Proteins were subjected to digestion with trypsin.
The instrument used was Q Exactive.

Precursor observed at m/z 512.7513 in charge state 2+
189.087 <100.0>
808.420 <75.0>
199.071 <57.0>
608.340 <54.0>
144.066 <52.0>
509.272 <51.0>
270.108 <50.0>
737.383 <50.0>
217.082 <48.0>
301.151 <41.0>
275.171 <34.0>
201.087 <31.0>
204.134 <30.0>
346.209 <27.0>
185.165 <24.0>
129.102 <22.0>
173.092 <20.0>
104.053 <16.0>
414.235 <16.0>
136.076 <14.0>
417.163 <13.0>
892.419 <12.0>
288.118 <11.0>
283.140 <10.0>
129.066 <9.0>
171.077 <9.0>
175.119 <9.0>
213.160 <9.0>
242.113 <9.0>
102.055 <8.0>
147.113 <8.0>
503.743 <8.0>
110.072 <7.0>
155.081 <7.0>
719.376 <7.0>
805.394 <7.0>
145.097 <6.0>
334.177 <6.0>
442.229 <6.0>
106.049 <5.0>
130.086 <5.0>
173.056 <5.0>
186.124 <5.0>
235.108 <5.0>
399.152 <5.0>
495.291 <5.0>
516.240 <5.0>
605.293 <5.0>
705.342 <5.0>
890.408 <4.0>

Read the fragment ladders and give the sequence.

Given a precursor m/z of 512.7513 and a charge of 2+, the neutral mass equals 1023.488 Da.

y-ion series, C-terminus onward, starting at 19.018 (water plus a proton):
y1 147.113: +128.095 = K
y2 204.134: +57.021 = G
y3 275.171: +71.037 = A
y4 346.209: +71.038 = A
y5 509.272: +163.063 = Y
y6 608.340: +99.068 = V
y7 737.383: +129.043 = E
y8 808.420: +71.037 = A
MH+ - last y ion: 216.08 = a gap that may be C + L/I, or D + T, or E + S (this step gives no order)

The b series goes from the N-terminus, and its starting value is a proton (1.007):
b2 217.082: +216.075 = a gap that may be C + L/I, or D + T, or E + S (this step gives no order)
b3 288.118: +71.036 = A
b4 417.163: +129.045 = E

Putting the steps together: [gap 216.075]AEVYAAGK. This is not a full sequence.

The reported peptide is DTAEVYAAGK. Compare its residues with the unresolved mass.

The gap of 216.075 is DT, calculated 216.075.
The whole peptide comes to 1023.487 Da, against 1023.488 measured.

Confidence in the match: near certain, 99%
Peak annotations: 147.113 y1 | 204.134 y2 | 275.171 y3 | 346.209 y4 | 509.272 y5 | 608.340 y6 | 737.383 y7 | 808.420 y8 | 217.082 b2 | 288.118 b3 | 417.163 b4 | 129.102 y1-H2O | 130.086 y1-NH3 | 186.124 y2-H2O | 719.376 y7-H2O | 199.071 b2-H2O | 270.108 b3-H2O | 399.152 b4-H2O | 189.087 a2 | 503.743 p-H2O 2+ | 129.066 internal AG | 145.097 internal TA-CO | 155.081 internal TA-H2O | 173.092 internal TA | 201.087 internal AE | 235.108 internal YA | 334.177 internal VYA | 102.055 Imm-E | 136.076 Imm-Y